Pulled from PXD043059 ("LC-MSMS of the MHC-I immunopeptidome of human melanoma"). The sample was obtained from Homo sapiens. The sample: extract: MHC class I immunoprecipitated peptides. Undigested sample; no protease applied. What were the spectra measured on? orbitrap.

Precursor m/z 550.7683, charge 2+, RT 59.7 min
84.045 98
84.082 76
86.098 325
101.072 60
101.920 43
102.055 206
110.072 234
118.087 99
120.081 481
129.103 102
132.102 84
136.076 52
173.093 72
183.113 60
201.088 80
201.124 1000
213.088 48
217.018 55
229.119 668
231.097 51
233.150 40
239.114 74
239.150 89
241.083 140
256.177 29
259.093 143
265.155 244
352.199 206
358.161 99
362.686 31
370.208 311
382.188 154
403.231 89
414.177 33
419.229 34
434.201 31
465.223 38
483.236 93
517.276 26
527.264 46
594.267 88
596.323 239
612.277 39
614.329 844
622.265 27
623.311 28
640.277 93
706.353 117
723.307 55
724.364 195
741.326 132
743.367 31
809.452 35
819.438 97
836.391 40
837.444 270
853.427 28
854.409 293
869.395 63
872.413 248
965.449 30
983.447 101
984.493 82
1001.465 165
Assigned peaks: 201.124 a2, 614.329 y5, 229.119 b2, 120.081 imm(F), 86.098 imm(L/I), 370.208 y3, 854.409 y7-H2O, 872.413 y7, 596.323 y5-H2O, 110.072 imm(H), 102.055 imm(E), 352.199 y3-H2O, 1001.465 y8, 382.188 internal PFH, 259.093 internal EE, 241.083 internal EE-H2O, 983.447 y8-H2O, 358.161 b3, 84.045 imm(E-H2O), 483.236 internal PFHT, 132.102 y1, 239.114 internal HT, 231.097 internal EE-CO, 233.150 y2, 743.367 y6, 517.276 y4
Putative peptide: VEEEPFHTI 99%
Precursor mass error: +3.1 ppm
Share of listed intensity explained: 69%
Bonds covered: 8 of 8
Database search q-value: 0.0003
Source protein: Condensin complex subunit 1 (NCAPD2, Q15021)
Position in protein: 1181-1189
Observed mass: 1099.522 Da